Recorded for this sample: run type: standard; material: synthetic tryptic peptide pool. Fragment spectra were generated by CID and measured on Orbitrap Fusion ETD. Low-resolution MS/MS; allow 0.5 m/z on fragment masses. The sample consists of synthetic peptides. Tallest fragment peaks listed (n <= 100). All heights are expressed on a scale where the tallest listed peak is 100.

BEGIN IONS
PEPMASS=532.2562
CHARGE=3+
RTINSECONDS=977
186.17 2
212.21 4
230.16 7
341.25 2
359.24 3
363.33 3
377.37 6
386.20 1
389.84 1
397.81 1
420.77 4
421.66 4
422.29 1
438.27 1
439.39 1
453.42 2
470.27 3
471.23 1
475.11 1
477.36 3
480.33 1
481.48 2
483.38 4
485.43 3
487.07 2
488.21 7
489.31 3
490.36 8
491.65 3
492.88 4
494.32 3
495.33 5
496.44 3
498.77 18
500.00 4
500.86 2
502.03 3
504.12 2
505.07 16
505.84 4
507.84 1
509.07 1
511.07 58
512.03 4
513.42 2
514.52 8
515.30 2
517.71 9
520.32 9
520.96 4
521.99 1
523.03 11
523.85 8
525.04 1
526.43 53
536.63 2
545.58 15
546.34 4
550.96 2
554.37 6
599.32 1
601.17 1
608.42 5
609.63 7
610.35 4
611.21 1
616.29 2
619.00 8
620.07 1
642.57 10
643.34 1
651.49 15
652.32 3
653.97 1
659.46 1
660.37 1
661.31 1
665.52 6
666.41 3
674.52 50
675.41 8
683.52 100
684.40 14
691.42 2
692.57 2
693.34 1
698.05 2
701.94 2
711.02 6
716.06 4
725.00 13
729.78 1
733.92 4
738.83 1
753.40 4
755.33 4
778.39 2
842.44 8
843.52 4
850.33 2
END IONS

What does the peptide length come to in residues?
Its length is 14 residues.

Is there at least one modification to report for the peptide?
Yes, namely oxidation on M8.

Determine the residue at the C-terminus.
The residue is lysine (K).

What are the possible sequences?
TKEEQHSM(+15.99)LGSGFK (0.99)

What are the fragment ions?
230.16: b2
359.24: b3
488.21: b4
495.33: y5
498.77: y13+++
526.43: precursor-H2O+++
545.58: y10-H2O++ or y10-NH3++
608.42: y6
619.00: y11++
642.57: b12-H2O++
651.49: b12++
674.52: y12-H2O++
683.52: y12++
725.00: b13++
753.40: b6
755.33: y7
842.44: y8
843.52: y8 iso1

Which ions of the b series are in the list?
b2, b3, b4, b6, b12 and b13.

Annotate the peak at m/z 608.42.
m/z 608.42 is assigned as y6, that is, the last 6 residues (LGSGFK), charge 1+.

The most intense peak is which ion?
Ion: y12++. m/z: 683.52. Corresponds to the last 12 residues (EEQHSMLGSGFK), charge 2+.

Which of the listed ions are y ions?
y5, y6, y7, y8, y11, y12 and y13.